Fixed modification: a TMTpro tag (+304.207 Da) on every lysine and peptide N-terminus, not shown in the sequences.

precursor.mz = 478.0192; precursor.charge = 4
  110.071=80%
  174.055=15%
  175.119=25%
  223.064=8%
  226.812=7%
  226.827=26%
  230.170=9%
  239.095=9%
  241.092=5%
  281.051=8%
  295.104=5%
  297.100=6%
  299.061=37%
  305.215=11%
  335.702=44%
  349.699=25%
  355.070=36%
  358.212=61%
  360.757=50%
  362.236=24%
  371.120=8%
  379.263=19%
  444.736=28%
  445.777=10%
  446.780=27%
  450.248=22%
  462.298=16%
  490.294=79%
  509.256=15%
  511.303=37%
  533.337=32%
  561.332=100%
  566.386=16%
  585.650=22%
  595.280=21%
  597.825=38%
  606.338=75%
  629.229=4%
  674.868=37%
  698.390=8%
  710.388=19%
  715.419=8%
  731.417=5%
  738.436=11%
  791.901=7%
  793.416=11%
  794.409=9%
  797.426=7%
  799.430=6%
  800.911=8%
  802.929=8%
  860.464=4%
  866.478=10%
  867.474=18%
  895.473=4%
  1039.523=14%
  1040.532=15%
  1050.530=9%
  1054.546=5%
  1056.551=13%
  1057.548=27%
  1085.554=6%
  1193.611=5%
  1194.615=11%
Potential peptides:
  GQAHW(+3.99)EGDIKR 0.90
PTMs: oxidation to kynurenine on W5
Formula: C71[13C]14H135N21[15N]4O24
Backbone bonds with an ion: 8 of 10
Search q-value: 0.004
Precursor neutral mass: 1908.048 Da
Residues the ladder does not order: G7-D8, I9-K10
Fragment ions: imm. H 110.07, y1 175.12, intact tag 305.22, b4^2+ 349.70, y3^2+ 360.76, b1 362.24, b5^2+ 444.74, y5^2+ 446.78, y8^3+ 450.25, a2 462.30, b2 490.29, b6^2+ 509.26, y6^2+ 511.30, a3 533.34, b3 561.33, b8^2+ 595.28, y7-NH3^2+ 597.83, y7^2+ 606.34, y8^2+ 674.87, b4 698.39, y9^2+ 710.39

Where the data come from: Proteins were subjected to digestion with trypsin. Spectrometer: Orbitrap Fusion Lumos.